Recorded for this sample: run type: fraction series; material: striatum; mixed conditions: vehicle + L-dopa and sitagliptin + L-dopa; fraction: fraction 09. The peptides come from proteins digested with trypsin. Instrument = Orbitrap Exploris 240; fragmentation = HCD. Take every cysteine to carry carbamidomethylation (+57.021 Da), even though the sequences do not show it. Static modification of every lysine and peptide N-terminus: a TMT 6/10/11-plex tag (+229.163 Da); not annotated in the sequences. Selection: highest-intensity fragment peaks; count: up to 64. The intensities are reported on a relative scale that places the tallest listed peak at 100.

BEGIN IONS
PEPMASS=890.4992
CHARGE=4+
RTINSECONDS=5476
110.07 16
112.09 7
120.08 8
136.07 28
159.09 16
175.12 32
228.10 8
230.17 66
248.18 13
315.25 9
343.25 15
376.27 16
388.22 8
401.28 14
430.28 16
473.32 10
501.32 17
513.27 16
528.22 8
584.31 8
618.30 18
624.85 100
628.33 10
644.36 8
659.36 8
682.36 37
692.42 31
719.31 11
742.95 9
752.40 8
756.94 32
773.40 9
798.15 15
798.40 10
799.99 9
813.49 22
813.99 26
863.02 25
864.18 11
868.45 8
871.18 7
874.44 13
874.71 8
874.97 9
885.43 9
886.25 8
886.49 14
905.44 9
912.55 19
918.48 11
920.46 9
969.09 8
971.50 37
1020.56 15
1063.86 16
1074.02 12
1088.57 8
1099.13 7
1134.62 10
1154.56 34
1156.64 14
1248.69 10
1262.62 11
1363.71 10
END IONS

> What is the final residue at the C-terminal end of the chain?
It is arginine (R).

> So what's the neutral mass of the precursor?
From (m/z − 1.00728) × 4 we get 3557.968 Da.

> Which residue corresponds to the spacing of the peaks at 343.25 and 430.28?
The gap comes to 87.03. The residue that fits is serine (S), residue mass 87.03.

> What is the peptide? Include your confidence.
- ISAPLTKVDEIVVLSGDN[Deamidated]SKVTSEVNR (99%)

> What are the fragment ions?
y1 = 175.12, y3 = 388.22, y9 = 1248.69, y9++ = 624.85, y10 = 1363.71, y10++ = 682.36, y14++ = 868.45, y18++ = 1088.57, b1 = 343.25, b2 = 430.28, b3 = 501.32, b9++ = 692.42, b10++ = 756.94, b11++ = 813.49, b12++ = 863.02, b13++ = 912.55, b14++ = 969.09, a1 = 315.25, a3 = 473.32, parent-NH3++++ = 886.25, imm(R-NH3) = 112.09, tag ion = 230.17, b11++ isotope = 813.99, parent-NH3++++ isotope = 886.49